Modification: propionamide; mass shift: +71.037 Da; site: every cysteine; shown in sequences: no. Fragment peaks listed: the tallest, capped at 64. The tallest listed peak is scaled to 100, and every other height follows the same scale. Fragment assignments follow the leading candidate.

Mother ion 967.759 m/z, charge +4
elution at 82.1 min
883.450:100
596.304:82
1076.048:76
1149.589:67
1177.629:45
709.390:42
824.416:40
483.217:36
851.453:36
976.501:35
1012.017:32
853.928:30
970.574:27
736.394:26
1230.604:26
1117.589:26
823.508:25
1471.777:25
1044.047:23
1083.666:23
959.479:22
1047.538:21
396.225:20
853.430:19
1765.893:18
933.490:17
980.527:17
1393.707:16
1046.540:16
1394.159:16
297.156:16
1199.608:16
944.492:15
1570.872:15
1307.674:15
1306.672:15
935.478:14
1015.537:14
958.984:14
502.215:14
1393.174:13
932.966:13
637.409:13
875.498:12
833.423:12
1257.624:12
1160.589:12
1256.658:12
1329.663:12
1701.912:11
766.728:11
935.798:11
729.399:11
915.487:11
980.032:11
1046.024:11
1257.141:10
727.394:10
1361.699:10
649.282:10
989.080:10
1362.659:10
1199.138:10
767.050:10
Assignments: y7 (824.42); y10 +PQK (1177.63); y11 +E (1306.67); y15 (1765.89); y15^2+ (883.45); y16^2+ +V (932.97); y17^2+ +S (976.50); y18^2+ +A (1012.02); y19^2+ +A (1047.54); y20^2+ +G (1076.05); y21^2+ +F (1149.59); y21^3+ (766.73); y22^2+ +V (1199.14); y26^2+ (1393.17); b7 (637.41); b9 +SV (823.51); b10 +F (970.57); b11 +L (1083.67); b15 (1471.78); b15^2+ (736.39); b16 +V (1570.87); b30^3+ (1015.54); b35^3+ (1199.61); y8-NH3 (935.48); y10-NH3 (1160.59); y15-CH4SO^2+ (851.45); y20-CH4SO^2+ (1044.05); y21-CH4SO^2+ (1117.59); b15-H2O^2+ (727.39); int. PAGA (297.16); int. PAGAV (396.23); y11 M+1 (1307.67)
First choice: KIPAGAVSVFLGDTDVFGAASVPSM(+15.99)KEPQKPEQPTPR
Estimated probability: 0.90
Competing matches: none close
PTMs: oxidation on M25
Molecular formula: C172H275N45O54S
Matched intensity: 60%
Bonds covered: 16 of 36
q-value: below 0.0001
Protein: WASH complex subunit 2A (WASHC2A, Q641Q2)
Residues: 403-439
Observed mass: 3867.007 Da
Residues the ladder does not order: K1-V7, S8-V9, G12-D15, P23-K26, P28-K30, P31-T35, P36-R37

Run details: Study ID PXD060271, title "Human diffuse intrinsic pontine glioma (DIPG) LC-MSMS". Organism of origin: Homo sapiens. Digestion of the proteins employed trypsin. Spectra were recorded on Q Exactive HF using HCD fragmentation.